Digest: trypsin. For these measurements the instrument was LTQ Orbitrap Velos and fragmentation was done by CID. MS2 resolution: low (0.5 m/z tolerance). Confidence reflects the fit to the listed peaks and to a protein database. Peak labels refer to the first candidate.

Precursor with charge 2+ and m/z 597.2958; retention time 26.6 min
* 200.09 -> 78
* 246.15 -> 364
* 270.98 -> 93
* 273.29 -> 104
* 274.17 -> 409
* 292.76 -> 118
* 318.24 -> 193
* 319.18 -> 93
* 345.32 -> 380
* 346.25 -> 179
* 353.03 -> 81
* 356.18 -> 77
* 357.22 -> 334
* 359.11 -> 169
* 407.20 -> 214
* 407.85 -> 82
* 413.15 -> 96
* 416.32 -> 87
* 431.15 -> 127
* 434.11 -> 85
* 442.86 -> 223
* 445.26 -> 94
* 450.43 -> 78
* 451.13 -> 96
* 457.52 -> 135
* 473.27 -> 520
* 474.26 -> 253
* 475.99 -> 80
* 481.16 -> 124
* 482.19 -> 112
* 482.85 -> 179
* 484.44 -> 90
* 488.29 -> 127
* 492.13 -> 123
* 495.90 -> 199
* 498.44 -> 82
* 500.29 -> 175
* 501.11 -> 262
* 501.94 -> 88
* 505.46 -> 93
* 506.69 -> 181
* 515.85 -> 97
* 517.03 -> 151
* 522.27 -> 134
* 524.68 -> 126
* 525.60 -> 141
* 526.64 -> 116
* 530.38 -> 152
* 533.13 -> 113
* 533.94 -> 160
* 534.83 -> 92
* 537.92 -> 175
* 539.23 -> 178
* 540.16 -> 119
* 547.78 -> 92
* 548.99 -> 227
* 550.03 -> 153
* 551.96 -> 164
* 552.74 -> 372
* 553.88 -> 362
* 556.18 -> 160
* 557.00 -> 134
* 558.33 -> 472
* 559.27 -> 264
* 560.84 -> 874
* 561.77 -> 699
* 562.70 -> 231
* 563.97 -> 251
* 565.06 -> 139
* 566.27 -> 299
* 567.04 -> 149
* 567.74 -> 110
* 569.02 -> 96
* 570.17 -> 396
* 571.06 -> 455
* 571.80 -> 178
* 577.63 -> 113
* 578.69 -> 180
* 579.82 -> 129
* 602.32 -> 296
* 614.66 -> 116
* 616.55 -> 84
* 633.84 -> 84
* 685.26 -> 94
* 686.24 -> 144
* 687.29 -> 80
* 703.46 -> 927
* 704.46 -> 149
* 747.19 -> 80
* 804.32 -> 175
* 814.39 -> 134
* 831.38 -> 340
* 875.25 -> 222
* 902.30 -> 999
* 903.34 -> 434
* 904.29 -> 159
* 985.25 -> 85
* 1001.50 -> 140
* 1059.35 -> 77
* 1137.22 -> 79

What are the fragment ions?
274.17 (y2+ +VR), 345.32 (y3+ +A), 473.27 (y4+ +Q), 602.32 (y5+ +E), 703.46 (y6+ +T), 831.38 (y7+ +Q), 416.32 (y7++), 814.39 (y7-NH3+), 1001.50 (b9-H2O+), 902.30 (y8+ or b8-H2O+), 704.46 (y6+ iso1)

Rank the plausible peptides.
QYAQTEQAVR
Assignment confidence: confident, 99%